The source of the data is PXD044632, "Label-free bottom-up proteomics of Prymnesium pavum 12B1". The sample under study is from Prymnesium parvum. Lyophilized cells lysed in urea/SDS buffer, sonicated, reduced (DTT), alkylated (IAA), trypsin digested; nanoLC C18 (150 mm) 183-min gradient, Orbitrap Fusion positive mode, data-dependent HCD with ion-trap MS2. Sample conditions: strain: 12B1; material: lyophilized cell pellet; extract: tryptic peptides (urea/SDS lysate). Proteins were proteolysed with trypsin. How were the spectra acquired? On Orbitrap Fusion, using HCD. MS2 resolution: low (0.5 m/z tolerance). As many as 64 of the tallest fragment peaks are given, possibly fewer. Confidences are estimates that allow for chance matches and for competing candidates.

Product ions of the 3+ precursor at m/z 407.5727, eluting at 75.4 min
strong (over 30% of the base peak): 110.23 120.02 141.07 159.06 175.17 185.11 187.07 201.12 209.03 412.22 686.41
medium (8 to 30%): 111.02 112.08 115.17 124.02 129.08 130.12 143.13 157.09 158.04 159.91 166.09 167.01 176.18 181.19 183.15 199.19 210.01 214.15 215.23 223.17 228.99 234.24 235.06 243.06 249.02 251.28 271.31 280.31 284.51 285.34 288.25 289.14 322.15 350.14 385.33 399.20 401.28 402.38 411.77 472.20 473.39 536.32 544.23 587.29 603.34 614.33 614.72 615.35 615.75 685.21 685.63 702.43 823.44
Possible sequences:
- GEVLHAAAALLR: 0.99
Mods: none
Elemental formula: C54H93N17O15
Monoisotopic mass: 1219.7037 Da
Precursor error: -6.1 ppm
Bonds covered: 8 of 11
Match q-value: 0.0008
Protein: Aldehyde dehydrogenase domain-containing protein (AB1Y20_019788, A0AB34JST0)
Residues: 73-84
Species: Prymnesium parvum
Order taken from the database: G1-E2, V3-L4
Fragment annotation:
m/z 175.17: y1
m/z 288.25: y2
m/z 401.28: y3
m/z 201.12: y3++
m/z 472.20: y4
m/z 614.33: y6
m/z 685.63: y7
m/z 412.22: y8++
m/z 187.07: b2
m/z 399.20: b4
m/z 536.32: b5
m/z 157.09: y1-H2O
m/z 159.06: a2
m/z 110.23: immonium H